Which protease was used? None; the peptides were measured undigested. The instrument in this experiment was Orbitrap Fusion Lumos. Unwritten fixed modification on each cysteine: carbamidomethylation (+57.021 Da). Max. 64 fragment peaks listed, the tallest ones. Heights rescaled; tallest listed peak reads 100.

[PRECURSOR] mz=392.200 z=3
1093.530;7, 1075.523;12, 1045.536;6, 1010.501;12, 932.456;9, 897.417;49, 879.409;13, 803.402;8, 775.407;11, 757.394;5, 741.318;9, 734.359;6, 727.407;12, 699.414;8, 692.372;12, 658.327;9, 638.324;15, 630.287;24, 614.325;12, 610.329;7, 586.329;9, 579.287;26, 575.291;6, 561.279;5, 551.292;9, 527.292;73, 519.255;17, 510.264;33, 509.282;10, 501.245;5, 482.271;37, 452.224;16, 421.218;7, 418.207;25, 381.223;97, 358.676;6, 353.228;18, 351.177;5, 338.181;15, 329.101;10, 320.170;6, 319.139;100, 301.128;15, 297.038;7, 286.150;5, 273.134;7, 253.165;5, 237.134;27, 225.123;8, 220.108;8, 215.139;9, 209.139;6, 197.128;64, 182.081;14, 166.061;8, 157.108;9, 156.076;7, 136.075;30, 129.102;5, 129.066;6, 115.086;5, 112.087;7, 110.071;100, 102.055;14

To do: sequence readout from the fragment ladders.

Precursor m/z 392.200, charge 3+, neutral mass 1173.578 Da.

With water plus a proton (19.018) as the starting point, the y ladder from the C-terminus reads:
y1 182.081: +163.063 = Y
y2 319.139: +137.058 = H
y3 418.207: +99.068 = V
y4 519.255: +101.048 = T
y(n) 932.456: +413.201 = a stretch of undetermined residues
y(n) 1045.536: +113.080 = L/I
From the final y ion to the whole peptide (MH+): 129.05 = E

What the steps support is EL<413.201>TVHY; they leave the rest open. Read L as L or I.

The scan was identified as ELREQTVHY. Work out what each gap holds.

REQ weighs 413.202, for the gap of 413.201.
The peptide's calculated mass is 1173.578 Da.

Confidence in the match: very strong, 99%
What each peak is: 102.06 (a1), 110.07 (imm(H)), 112.09 (imm(R-NH3)), 136.08 (imm(Y)), 182.08 (y1), 209.14 (int(VH-CO)), 215.14 (a2), 225.12 (b2-H2O), 237.13 (int(VH)), 286.15 (int(RE)), 301.13 (y2-H2O), 319.14 (y2), 320.17 (int(TVH-H2O)), 338.18 (int(TVH)), 381.22 (b3-H2O), 418.21 (y3), 501.25 (y4-H2O), 510.26 (b4-H2O), 519.26 (y4), 527.29 (int(LREQ)), 630.29 (y5-NH3), 638.32 (b5-H2O), 932.46 (y7), 1045.54 (y8)